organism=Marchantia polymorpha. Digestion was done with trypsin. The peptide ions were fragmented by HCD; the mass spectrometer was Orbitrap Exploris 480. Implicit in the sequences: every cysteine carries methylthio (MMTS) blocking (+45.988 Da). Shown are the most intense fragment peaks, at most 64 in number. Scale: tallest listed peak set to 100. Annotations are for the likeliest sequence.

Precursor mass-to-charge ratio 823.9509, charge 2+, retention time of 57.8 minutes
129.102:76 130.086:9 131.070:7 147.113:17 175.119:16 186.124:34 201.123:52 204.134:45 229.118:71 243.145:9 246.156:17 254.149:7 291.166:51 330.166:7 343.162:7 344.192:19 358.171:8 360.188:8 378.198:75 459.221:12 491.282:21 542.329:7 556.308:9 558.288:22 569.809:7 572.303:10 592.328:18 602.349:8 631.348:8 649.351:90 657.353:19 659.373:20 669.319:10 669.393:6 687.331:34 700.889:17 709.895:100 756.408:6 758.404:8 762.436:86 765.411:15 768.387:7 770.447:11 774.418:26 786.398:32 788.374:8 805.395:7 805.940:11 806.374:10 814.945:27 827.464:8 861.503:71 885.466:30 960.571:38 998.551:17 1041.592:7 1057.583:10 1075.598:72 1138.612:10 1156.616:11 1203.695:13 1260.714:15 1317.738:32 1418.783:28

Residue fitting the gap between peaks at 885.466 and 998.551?
For a gap of 113.085, the match is leucine or isoleucine (L/I), with residue mass 113.084.

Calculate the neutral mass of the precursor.
Take the m/z, subtract 1.00728, multiply what remains by 2, and you get 1645.887 Da.

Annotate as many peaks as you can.
y1 +K at 147.113, y2 +G at 204.134, y3 +S at 291.166, y4 +S at 378.198, y5 +L at 491.282, y6 +T at 592.328, y7 +G at 649.351, y8 +L at 762.436, y9 +V at 861.503, y10 +V at 960.571, y11 +D at 1075.598, y12 +K at 1203.695, y12++ at 602.349, y13 +G at 1260.714, y14 +G at 1317.738, y14++ at 659.373, y15 +T at 1418.783, y15++ at 709.895, y16++ +E at 774.418, b2 +VE at 229.118, b3 +T at 330.166, b6 +GGK at 572.303, b7 +D at 687.331, b8 +V at 786.398, b9 +V at 885.466, b10 +L at 998.551, b12 +GT at 1156.616, y1-H2O at 129.102, y1-NH3 at 130.086, y2-H2O at 186.124, y4-H2O at 360.188, y11-H2O at 1057.583, y15-H2O++ at 700.889, y16-H2O++ at 765.411, b7-H2O at 669.319, b8-H2O at 768.387, b12-H2O at 1138.612, b12-H2O++ at 569.809, a2 at 201.123, a8 at 758.404, precursor-H2O++ at 814.945, internal GGK at 243.145, internal TGGK at 344.192, internal GGKD at 358.171

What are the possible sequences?
VETGGKDVVLGTLSSGK
How sure: 99%